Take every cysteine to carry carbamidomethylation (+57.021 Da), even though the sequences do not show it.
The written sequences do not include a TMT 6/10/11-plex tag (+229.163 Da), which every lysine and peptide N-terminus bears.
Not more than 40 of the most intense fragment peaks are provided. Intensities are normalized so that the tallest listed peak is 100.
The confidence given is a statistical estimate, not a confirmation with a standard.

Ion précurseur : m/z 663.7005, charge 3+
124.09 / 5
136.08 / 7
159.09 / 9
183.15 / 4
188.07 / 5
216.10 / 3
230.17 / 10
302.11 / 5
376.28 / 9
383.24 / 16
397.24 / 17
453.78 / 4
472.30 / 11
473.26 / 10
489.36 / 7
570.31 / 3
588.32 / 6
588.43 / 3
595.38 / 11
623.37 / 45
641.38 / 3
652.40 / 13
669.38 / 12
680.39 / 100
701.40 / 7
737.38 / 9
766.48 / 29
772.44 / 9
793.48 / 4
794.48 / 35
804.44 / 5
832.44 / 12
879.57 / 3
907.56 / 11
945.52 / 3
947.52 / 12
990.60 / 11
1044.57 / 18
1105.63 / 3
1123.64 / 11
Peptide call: QDPVYIPPISCNK
Conf.: very high
Elemental formula: C84[13C]8H147N19[15N]2O25S; Precursor mass error: -0.5 ppm; Matched intensity: 23%; Cleavages seen: 8 of 12; Source protein: Plakophilin-1 (PKP1, Q13835); Protein positions: 210-222; Organism: Homo sapiens; Precursor neutral mass: 1988.080 Da
Peaks accounted for:
imm. Y: 136.08
intact tag: 230.17
y1: 376.28
b2: 473.26
b3: 570.31
a4: 641.38
b4: 669.38
y4: 737.38
a5: 804.44
b5: 832.44
b6: 945.52
y6: 947.52
y7: 1044.57

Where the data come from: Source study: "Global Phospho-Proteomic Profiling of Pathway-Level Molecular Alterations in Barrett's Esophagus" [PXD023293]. Species of origin: Homo sapiens. Conditions of this sample: material: esophageal biopsy; multiplexed: Barrett's esophagus, paired adjacent normal and non-Barrett's control biopsies. Protein digestion was performed with trypsin. Note that the instrument was Q Exactive HF-X. Peaks come from MaxQuant's processed lists, in which most multiply charged fragments are given as 1+.